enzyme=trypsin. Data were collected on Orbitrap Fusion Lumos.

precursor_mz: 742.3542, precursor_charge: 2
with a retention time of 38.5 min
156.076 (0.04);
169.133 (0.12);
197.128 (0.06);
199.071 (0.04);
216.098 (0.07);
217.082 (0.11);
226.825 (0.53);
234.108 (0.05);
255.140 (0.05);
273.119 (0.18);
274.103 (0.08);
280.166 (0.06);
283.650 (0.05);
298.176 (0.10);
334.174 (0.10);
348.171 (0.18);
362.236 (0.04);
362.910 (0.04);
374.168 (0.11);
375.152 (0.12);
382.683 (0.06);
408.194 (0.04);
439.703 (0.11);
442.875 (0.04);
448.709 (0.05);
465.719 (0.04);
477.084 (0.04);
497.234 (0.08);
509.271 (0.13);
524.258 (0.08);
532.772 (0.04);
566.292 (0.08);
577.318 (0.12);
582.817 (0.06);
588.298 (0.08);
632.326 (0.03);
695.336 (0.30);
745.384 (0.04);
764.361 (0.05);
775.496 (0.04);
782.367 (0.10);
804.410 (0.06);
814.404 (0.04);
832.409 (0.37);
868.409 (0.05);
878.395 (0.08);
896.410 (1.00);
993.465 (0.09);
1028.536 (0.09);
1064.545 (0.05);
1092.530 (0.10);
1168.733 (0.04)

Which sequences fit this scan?
(tmtpro)-GM(ox)GESNPVTGNT 99%

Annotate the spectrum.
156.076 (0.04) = n/a;
169.133 (0.12) = int. PV-CO;
197.128 (0.06) = int. PV;
199.071 (0.04) = n/a;
216.098 (0.07) = y(2)-H2O;
217.082 (0.11) = y(2)-NH3;
226.825 (0.53) = n/a;
234.108 (0.05) = y(2);
255.140 (0.05) = n/a;
273.119 (0.18) = y(3)-H2O;
274.103 (0.08) = y(3)-NH3;
280.166 (0.06) = int. PVT-H2O;
283.650 (0.05) = n/a;
298.176 (0.10) = int. PVT;
334.174 (0.10) = n/a;
348.171 (0.18) = n/a;
362.236 (0.04) = b(1);
362.910 (0.04) = n/a;
374.168 (0.11) = y(4)-H2O;
375.152 (0.12) = y(4)-NH3;
382.683 (0.06) = n/a;
408.194 (0.04) = n/a;
439.703 (0.11) = n/a;
442.875 (0.04) = n/a;
448.709 (0.05) = n/a;
465.719 (0.04) = n/a;
477.084 (0.04) = n/a;
497.234 (0.08) = n/a;
509.271 (0.13) = b(2);
524.258 (0.08) = n/a;
532.772 (0.04) = n/a;
566.292 (0.08) = b(3);
577.318 (0.12) = n/a;
582.817 (0.06) = n/a;
588.298 (0.08) = y(6);
632.326 (0.03) = n/a;
695.336 (0.30) = b(4);
745.384 (0.04) = n/a;
764.361 (0.05) = b(5)-H2O;
775.496 (0.04) = n/a;
782.367 (0.10) = b(5);
804.410 (0.06) = n/a;
814.404 (0.04) = n/a;
832.409 (0.37) = b(6)-CH4SO;
868.409 (0.05) = a(6);
878.395 (0.08) = b(6)-H2O;
896.410 (1.00) = b(6);
993.465 (0.09) = b(7);
1028.536 (0.09) = b(8)-CH4SO;
1064.545 (0.05) = n/a;
1092.530 (0.10) = b(8);
1168.733 (0.04) = n/a

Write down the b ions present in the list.
b1, b2, b3, b4, b5, b6, b7 and b8.